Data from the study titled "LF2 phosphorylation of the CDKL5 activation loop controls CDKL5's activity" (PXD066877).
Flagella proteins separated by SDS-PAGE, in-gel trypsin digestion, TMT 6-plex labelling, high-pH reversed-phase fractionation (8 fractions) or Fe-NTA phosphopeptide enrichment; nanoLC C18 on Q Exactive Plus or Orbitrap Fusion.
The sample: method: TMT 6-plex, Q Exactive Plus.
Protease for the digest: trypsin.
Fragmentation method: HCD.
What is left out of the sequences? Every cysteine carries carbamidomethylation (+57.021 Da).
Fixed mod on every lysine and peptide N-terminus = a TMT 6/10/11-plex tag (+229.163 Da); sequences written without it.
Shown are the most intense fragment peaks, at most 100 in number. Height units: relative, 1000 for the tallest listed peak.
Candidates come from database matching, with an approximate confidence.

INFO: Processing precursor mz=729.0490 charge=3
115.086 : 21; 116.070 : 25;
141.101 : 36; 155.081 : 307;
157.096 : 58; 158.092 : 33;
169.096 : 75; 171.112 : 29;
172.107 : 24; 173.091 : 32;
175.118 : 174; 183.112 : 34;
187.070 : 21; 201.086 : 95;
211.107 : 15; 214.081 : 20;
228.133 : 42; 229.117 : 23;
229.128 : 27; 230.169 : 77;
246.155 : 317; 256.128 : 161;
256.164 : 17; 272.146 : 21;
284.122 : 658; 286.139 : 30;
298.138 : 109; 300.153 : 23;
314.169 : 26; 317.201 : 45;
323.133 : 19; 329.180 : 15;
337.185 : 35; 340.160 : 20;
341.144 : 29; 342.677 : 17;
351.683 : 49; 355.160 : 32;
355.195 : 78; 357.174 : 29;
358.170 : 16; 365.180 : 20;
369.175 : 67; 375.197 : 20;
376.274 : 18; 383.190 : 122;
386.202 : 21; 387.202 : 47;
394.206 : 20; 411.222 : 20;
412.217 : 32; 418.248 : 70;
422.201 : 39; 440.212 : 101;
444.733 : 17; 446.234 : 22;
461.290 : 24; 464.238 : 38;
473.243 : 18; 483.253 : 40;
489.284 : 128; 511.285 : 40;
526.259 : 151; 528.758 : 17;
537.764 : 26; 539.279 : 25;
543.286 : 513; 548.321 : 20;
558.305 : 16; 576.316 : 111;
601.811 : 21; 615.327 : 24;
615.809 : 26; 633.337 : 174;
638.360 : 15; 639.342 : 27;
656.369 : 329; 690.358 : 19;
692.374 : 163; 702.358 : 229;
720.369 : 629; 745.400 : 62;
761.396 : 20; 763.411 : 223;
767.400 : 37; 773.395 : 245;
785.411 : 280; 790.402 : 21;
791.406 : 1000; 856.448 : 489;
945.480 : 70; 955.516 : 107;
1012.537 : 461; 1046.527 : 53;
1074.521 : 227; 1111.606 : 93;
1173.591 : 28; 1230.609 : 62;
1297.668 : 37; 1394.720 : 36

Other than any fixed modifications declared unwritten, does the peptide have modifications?
No reportable modification.

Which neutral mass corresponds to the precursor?
2184.125 Da, i.e. (m/z − 1.00728) × 3.

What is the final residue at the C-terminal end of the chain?
Arginine (R)

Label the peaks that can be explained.
AP-CO internal 141.101
PG internal 155.081
VG internal 157.096
y1-NH3 158.092
AP internal 169.096
VA internal 171.112
TA internal 173.091
y1 175.118
GE internal 187.070
AE internal 201.086
EV-H2O internal 211.107
GVA internal 228.133
EV internal 229.117
y2-NH3 229.128
cleaved tag 230.169
y2 246.155
SAP internal 256.128
VGV internal 256.164
y5²⁺ 272.146
PGE internal 284.122
GEV internal 286.139
PAE internal 298.138
VAE internal 300.153
AEL internal 314.169
b1 317.201
APGE internal 355.160
GVAE internal 357.174
y3-NH3 358.170
PAEA internal 369.175
y3 375.197
PGEV internal 383.190
AELP internal 411.222
b2 418.248
PGEVG internal 440.212
y4 446.234
a3 461.290
b3 489.284
y5-NH3 526.259
PGEVGV internal 539.279
y5 543.286
a4 548.321
b4-H2O 558.305
b4 576.316
b5-H2O 615.327
b5 633.337
y6-H2O 638.360
y6-NH3 639.342
y6 656.369
a6 692.374
b6-H2O 702.358
b6 720.369
a7 763.411
y7-H2O 767.400
b7-H2O 773.395
y7 785.411
b7 791.406
y8 856.448
b9 945.480
y9 955.516
y10 1012.537
a10 1046.527
b10 1074.521
y11 1111.606
b11 1173.591
b12 1230.609
y13 1297.668
y14 1394.720

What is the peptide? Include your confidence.
STASGSAPGEVGVAELPAEAR (prob. 0.99)